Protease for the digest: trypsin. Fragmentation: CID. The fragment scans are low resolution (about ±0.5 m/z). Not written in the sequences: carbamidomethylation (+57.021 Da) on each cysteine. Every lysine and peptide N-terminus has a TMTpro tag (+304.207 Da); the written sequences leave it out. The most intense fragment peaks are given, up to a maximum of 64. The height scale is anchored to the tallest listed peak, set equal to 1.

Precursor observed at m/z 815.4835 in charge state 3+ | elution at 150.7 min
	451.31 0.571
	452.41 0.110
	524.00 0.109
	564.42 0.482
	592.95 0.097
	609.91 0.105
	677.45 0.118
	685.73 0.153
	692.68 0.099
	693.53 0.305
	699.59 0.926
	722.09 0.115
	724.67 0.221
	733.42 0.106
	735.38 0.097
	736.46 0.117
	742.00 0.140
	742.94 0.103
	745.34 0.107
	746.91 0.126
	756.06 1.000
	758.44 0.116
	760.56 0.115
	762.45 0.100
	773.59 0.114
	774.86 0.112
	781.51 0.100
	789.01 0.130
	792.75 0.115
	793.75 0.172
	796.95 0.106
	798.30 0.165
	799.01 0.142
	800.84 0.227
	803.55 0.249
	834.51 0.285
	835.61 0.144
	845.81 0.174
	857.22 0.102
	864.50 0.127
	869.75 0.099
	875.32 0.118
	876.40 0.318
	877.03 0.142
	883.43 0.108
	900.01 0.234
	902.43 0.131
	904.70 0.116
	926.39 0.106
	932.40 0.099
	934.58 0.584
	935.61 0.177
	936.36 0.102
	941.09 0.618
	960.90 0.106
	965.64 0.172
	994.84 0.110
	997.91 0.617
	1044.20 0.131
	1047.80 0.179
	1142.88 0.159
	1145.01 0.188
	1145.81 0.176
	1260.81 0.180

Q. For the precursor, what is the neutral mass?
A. 2443.429 Da, which is the difference m/z − 1.00728 multiplied by 3.

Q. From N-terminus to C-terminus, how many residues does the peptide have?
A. Residue count: 16.

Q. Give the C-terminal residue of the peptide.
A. Lysine (K).

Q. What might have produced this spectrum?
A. ETLSVPTVEHIIQELK
ID confidence: almost certain, 99%
Could also be: -

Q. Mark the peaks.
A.
ion	m/z
y1+	451.31
y1+ M+1	452.41
y2+	564.42
y3+	693.53
b10++	699.59
b4+	735.38
b11++	756.06
y4-H2O+ or b12-H2O++	803.55
b5+	834.51
b5+ M+1	835.61
b13++	876.40
y5+	934.58
y5+ M+1	935.61
b14++	941.09
b15++	997.91
y6+	1047.80
b9+	1260.81

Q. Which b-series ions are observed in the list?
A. b4, b5, b9, b10, b11, b13, b14 and b15.